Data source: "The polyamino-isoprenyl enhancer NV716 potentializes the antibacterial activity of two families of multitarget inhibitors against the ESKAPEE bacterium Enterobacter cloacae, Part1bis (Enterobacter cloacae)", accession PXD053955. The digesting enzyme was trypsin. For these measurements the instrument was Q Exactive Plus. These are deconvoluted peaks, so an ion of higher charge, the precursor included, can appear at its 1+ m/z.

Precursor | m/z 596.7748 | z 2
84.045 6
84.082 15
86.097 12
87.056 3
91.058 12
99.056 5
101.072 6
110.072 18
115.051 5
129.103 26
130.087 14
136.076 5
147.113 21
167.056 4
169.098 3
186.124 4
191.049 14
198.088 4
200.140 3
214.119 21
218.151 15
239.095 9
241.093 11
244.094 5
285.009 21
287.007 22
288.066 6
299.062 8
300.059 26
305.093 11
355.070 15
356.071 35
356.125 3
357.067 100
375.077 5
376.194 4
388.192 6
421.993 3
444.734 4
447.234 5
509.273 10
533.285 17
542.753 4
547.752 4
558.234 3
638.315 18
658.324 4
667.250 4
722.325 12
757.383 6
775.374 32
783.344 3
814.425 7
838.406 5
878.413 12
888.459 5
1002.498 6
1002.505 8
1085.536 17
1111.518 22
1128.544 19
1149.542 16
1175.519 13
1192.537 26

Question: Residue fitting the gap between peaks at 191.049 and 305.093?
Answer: Delta = 114.044; match: asparagine (N) (residue mass 114.043).

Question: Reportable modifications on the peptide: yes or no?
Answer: Yes - carbamylation on the N-terminus and oxidation on M1.

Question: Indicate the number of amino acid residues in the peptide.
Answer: Peptide length = 9 residues.

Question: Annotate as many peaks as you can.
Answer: 147.113 [y1 +K], 218.151 [y2 +A], 509.273 [y4 +YQ], 638.315 [y5 +E], 775.374 [y6 +H], 388.192 [y6²⁺], 888.459 [y7 +L], 444.734 [y7²⁺], 1002.498 [y8 +N], 191.049 [b1 +[Carbamyl]-M[Oxidation]], 305.093 [b2 +N], 129.103 [y1-H2O], 130.087 [y1-NH3], 200.140 [y2-H2O], 241.093 [b2-CH4SO], 288.066 [b2-NH3], 667.250 [b5-NH3], 783.344 [b6-CH4SO], 1192.537 [prec], 558.234 [int. HEYQ], 84.045 [immonium E-H2O], 84.082 [immonium K-NH3], 86.097 [immonium L/I], 87.056 [immonium N], 101.072 [immonium Q], 110.072 [immonium H], 136.076 [immonium Y]

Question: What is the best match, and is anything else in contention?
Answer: [Carbamyl]-M[Oxidation]NLHEYQAK, 90%

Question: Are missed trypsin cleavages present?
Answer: Missed cleavages: none.

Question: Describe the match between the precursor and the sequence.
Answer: Calculated m/z: 596.7744; error: +0.7 ppm.